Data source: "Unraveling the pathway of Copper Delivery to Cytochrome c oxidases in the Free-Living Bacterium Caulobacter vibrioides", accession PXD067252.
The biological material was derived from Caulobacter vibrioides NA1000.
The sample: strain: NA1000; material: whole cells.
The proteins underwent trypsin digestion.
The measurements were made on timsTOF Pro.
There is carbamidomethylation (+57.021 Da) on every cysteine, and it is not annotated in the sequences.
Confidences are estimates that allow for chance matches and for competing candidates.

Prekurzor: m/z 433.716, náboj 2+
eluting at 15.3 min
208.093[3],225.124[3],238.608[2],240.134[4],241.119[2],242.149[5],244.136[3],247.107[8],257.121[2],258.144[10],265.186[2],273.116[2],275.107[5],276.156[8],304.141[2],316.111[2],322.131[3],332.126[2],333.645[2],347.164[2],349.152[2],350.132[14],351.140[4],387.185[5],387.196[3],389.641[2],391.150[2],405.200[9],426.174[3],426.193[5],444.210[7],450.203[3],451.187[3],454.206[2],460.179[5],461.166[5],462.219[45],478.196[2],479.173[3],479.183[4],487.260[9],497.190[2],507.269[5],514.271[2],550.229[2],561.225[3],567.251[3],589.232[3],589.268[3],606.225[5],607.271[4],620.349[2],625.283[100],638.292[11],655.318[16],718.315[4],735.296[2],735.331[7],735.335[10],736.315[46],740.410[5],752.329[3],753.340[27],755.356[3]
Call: LQYGEEK
Assignment confidence: very high
PTMs: none
Monoisotopic mass: 865.4181 Da
Bond coverage: 5 of 6
Protein: Large ribosomal subunit protein bL25 (rplY, B8GZU9)
Residues: 65-71
Organism: Caulobacter vibrioides
Neutral mass: 865.417 Da
Cleavage: one end was not made by the enzyme
Residues the ladder does not order: E6-K7
Fragment ions:
208.093[3] [none],225.124[3] [b2-NH3],238.608[2] [none],240.134[4] [none],241.119[2] [none],242.149[5] [b2],244.136[3] [none],247.107[8] [none],257.121[2] [none],258.144[10] [y2-H2O],265.186[2] [none],273.116[2] [none],275.107[5] [none],276.156[8] [y2],304.141[2] [y5-H2O++],316.111[2] [int GEE],322.131[3] [none],332.126[2] [int YGE-H2O],333.645[2] [none],347.164[2] [none],349.152[2] [int QYG],350.132[14] [int YGE],351.140[4] [none],387.185[5] [y3-H2O],387.196[3] [none],389.641[2] [none],391.150[2] [none],405.200[9] [y3],426.174[3] [none],426.193[5] [none],444.210[7] [y4-H2O],450.203[3] [none],451.187[3] [none],454.206[2] [none],460.179[5] [none],461.166[5] [none],462.219[45] [y4],478.196[2] [int QYGE],479.173[3] [int YGEE],479.183[4] [none],487.260[9] [none],497.190[2] [none],507.269[5] [none],514.271[2] [none],550.229[2] [none],561.225[3] [none],567.251[3] [none],589.232[3] [none],589.268[3] [none],606.225[5] [none],607.271[4] [y5-H2O],620.349[2] [none],625.283[100] [y5],638.292[11] [none],655.318[16] [none],718.315[4] [none],735.296[2] [none],735.331[7] [y6-H2O],735.335[10] [none],736.315[46] [y6-NH3],740.410[5] [none],752.329[3] [none],753.340[27] [y6],755.356[3] [none]